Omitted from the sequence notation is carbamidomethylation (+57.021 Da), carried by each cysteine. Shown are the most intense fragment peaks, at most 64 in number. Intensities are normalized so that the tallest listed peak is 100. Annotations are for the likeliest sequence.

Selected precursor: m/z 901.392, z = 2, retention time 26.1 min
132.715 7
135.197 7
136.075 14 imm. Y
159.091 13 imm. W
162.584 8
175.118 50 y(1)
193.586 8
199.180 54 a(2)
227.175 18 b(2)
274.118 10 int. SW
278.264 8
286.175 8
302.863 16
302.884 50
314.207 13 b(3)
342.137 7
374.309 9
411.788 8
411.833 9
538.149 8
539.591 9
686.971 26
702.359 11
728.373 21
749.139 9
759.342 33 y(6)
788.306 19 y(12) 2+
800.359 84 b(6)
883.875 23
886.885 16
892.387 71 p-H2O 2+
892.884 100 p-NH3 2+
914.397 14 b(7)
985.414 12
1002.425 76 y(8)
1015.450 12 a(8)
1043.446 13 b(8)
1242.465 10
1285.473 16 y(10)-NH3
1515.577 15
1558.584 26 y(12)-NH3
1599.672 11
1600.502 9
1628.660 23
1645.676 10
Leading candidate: LISWYDNEYGYSNR and a sodium ion in place of a proton (+21.982 Da), position not fixed by the fragments, probability 0.40

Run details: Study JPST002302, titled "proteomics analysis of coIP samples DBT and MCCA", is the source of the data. The biological source of the sample is Mus musculus. Co-immunoprecipitation proteomics from mouse hearts to examine interaction partners of BCKDH complex component DBT and of MCCA in wild type versus mitolnc-deficient mice. Specific antibody pull-downs are compared with IgG control pull-downs, with three biological replicates per group, each analysed as several runs. Recorded for this sample: genotype: wild type; treatment: IgG control pull-down. Proteins were proteolysed with trypsin. Mass spectrometer: Q Exactive. Fragmentation method: HCD.